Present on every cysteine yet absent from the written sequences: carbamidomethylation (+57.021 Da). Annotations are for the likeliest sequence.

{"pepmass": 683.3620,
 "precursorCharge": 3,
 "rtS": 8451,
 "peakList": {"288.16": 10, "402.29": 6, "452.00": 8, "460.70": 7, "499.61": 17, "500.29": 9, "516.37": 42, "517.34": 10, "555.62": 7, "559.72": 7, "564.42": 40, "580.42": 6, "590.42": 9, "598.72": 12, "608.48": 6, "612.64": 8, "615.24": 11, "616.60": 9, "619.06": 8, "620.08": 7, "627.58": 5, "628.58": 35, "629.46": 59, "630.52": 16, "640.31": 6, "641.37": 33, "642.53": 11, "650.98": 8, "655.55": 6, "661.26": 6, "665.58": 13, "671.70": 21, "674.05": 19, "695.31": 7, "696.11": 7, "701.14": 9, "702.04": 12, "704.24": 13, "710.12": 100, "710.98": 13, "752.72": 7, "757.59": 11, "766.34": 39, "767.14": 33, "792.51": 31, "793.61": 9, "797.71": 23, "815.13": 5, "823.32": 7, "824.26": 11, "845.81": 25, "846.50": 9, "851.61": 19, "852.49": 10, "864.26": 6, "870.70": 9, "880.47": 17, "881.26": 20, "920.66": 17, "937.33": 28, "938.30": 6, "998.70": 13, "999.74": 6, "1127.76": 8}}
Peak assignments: 288.16: y2 +LR, 641.37: b5, 851.61: b7 +PL, 998.70: b8 +F, 1127.76: b9 +E, 564.42: b9++, 628.58: b10++ +Q, 710.12: b11++ +Y, 766.34: b12++ +I, 881.26: b14++ +ND, 555.62: b9-H2O++, 701.14: b11-H2O++, 757.59: b12-H2O++, 642.53: b5 iso1, 852.49: b7 iso1, 999.74: b8 iso1
Top candidate: RQNLEPLFEQYINDLR
Certainty: fairly high, 90%
Theoretical neutral mass: 2047.0487 Da | Precursor error: +7.6 ppm | Explained intensity: 37% | Bonds covered: 8 of 15 | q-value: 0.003 | Precursor neutral mass: 2047.064 Da | Cleavage: one end was not made by the enzyme | Residues whose order the peaks leave open: R1-E5, P6-L7, N13-D14, L15-R16

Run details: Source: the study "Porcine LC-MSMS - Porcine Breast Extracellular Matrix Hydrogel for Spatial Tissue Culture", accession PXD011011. Taxonomy: Sus scrofa domesticus. Recorded for this sample: material: decellularized breast fatty tissue extracellular matrix. Digestion: trypsin. The peptides were measured on LTQ Orbitrap Elite. MS2 resolution: low (0.5 m/z tolerance).